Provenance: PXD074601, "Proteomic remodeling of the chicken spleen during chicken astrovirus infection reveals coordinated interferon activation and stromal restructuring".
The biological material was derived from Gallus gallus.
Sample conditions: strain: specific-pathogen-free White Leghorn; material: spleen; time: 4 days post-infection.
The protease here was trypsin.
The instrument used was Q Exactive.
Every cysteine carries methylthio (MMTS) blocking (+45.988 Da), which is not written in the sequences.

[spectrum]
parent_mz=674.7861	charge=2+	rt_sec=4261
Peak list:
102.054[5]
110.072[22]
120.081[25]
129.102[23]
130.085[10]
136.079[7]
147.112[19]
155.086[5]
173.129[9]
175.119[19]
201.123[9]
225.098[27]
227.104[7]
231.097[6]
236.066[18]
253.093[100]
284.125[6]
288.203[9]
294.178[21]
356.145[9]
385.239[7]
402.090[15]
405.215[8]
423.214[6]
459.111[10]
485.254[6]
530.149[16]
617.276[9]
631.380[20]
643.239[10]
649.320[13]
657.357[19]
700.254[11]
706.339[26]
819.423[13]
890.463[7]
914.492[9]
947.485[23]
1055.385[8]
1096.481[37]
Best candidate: DHCGALGPEEFK (0.99)
Elemental formula: C57H85N15O19S2
Theoretical neutral mass: 1347.5588 Da
Share of listed intensity explained: 76%
Bond coverage: 9 of 11
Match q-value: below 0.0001
Protein's organism: Gallus gallus
Precursor neutral mass: 1347.558 Da
Order not fixed by the main ion series: P8-E10
Assigned peaks:
147.112  y1
294.178  y2
649.320  y5
706.339  y6
819.423  y7
890.463  y8
947.485  y9
1096.481  y10
617.276  y11++
253.093  b2
402.090  b3
459.111  b4
530.149  b5
643.239  b6
700.254  b7
1055.385  b10
129.102  y1-H2O
130.085  y1-NH3
405.215  y3-H2O
225.098  a2
227.104  PE internal
284.125  GPE internal
356.145  PEE internal
102.054  immonium E
110.072  immonium H
120.081  immonium F